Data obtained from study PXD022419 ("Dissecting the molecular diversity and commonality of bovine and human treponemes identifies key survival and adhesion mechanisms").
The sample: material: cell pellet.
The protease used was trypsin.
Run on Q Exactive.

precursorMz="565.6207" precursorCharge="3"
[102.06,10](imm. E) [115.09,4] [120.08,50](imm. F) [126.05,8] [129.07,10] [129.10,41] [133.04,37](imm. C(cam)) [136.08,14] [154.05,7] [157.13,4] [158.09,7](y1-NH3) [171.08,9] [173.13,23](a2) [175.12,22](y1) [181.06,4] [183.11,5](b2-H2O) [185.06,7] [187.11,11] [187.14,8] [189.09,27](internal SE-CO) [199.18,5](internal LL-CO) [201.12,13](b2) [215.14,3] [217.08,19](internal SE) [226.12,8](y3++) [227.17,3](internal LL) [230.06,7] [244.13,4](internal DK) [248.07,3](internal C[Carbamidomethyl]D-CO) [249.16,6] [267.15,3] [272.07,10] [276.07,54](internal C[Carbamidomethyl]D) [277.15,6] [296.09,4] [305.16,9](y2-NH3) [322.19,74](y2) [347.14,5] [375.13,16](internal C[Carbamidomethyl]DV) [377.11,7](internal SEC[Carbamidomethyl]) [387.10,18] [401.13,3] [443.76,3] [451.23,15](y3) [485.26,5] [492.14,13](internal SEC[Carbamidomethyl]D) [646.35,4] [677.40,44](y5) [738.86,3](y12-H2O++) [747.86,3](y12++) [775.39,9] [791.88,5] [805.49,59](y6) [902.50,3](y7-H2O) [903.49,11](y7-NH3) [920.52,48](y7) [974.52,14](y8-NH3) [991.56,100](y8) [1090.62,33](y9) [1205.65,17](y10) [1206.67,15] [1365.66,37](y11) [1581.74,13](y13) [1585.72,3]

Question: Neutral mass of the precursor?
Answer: That works out to 1693.840 Da: (m/z − 1.00728) × 3.

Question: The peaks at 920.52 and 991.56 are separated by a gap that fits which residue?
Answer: The gap is 71.04, which matches alanine (A), residue mass 71.04.

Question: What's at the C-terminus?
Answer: Arginine, written R.

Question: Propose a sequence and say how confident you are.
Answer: ISEC[Carbamidomethyl]DVADKLLEFR
Match confidence: 99%

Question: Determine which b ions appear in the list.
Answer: b2.

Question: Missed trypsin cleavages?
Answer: 1, C-terminal to K9.

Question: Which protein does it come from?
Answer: Aminopeptidase P family protein (FUT82_13130, A0A0B7GR24, Treponema phagedenis), residues 331 to 344.

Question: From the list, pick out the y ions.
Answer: y1, y2, y3, y5, y6, y7, y8, y9, y10, y11, y12 and y13.